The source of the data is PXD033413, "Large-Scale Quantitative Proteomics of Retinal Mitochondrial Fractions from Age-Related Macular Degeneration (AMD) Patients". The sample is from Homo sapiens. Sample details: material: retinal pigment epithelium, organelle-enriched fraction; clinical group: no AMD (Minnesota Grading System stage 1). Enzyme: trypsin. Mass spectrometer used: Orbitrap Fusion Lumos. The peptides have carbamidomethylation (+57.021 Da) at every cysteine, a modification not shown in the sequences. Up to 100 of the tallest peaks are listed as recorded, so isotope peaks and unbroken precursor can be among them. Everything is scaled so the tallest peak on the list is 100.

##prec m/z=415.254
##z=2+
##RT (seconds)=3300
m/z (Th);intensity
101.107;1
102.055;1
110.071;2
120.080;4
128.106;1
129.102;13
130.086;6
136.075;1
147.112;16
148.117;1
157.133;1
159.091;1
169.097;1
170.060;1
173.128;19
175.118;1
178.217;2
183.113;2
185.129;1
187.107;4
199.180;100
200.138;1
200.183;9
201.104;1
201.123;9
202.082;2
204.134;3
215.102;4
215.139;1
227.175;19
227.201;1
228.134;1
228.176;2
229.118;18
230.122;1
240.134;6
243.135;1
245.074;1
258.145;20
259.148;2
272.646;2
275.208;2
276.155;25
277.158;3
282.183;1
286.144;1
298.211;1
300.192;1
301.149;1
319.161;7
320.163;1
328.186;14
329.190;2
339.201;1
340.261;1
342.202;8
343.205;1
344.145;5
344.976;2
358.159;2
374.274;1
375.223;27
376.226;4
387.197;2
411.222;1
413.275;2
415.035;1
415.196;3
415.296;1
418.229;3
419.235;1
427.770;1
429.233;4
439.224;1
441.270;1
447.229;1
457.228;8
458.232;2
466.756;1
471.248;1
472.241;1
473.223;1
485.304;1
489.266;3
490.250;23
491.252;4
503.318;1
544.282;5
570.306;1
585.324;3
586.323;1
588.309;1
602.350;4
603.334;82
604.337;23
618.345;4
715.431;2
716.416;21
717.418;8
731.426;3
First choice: LILDVEK
Confidence: 99%
Mods: none
Chemical formula: C38H68N8O12
Calculated monoisotopic mass: 828.4957 Da
Matched intensity: 80%
Measured neutral mass: 828.493 Da
Order not fixed by the main ion series: none
Ion assignments: 199.18 a2, 603.33 y5, 375.22 y3, 276.16 y2, 604.34 y5 isotope, 490.25 y4, 716.42 y6, 258.15 y2-H2O, 227.18 b2, 229.12 internal-LD, 147.11 y1, 328.19 internal-LDV, 129.10 y1-H2O, 200.18 a2 isotope, 201.12 internal-LD-CO, 457.23 internal-LDVE, 342.20 internal-ILD, 717.42 y6 isotope, 130.09 y1-NH3, 344.15 internal-DVE, 491.25 y4 isotope, 187.11 internal-DV-CO, 215.10 internal-DV, 376.23 y3 isotope, 585.32 y5-H2O, 277.16 y2 isotope, 228.18 b2 isotope, 329.19 internal-LDV isotope, 458.23 internal-LDVE isotope, 259.15 y2-H2O isotope, 343.21 internal-ILD isotope, 230.12 internal-LD isotope, 472.24 y4-H2O, 102.06 Imm-E, 441.27 internal-ILDV, 473.22 y4-NH3, 586.32 y5-H2O isotope, 340.26 b3, 148.12 y1 isotope, 101.11 Imm-K